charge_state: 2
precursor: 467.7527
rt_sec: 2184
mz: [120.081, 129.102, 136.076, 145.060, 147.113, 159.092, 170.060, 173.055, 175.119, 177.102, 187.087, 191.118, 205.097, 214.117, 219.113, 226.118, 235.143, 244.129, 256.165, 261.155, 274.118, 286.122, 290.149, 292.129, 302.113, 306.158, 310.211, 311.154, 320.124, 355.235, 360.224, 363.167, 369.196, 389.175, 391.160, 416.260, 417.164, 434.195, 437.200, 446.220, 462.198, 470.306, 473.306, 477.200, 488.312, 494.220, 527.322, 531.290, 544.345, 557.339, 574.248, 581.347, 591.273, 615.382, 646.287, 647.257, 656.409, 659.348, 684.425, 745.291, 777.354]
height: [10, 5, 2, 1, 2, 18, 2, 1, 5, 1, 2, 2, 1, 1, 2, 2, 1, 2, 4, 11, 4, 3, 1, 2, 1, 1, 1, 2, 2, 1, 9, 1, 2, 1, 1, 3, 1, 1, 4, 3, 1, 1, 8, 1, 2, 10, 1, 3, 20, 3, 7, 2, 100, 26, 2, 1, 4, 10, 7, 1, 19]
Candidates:
* DGFAAPTKK (almost certain, 99%)
Calculated monoisotopic mass: 933.4920 Da
Share of listed intensity explained: 24%
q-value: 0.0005
Fragment annotation: 120.081 [immonium F], 129.102 [y1-H2O], 145.060 [a2], 147.113 [y1], 173.055 [b2], 290.149 [int. FAA], 292.129 [a3], 302.113 [b3-H2O], 320.124 [b3], 363.167 [a4], 391.160 [b4], 462.198 [b5], 473.306 [y4], 527.322 [y5-NH3], 544.345 [y5], 615.382 [y6]

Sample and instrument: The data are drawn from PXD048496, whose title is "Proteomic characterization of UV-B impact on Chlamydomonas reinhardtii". The material is from Chlamydomonas reinhardtii. Cells disrupted with glass beads; membrane-enriched pellet solubilized in SDS/Laemmli, stacked in NuPAGE gel, in-gel trypsin digestion; nanoLC-MS/MS on a C18 column with 120-min gradient, Q Exactive HF, label-free. Sample conditions: material: cells, membrane-enriched pellet; treatment: UV-B; time: 16 h; medium: High Salt Medium. Protein cleavage by trypsin. Data acquired on Q Exactive HF.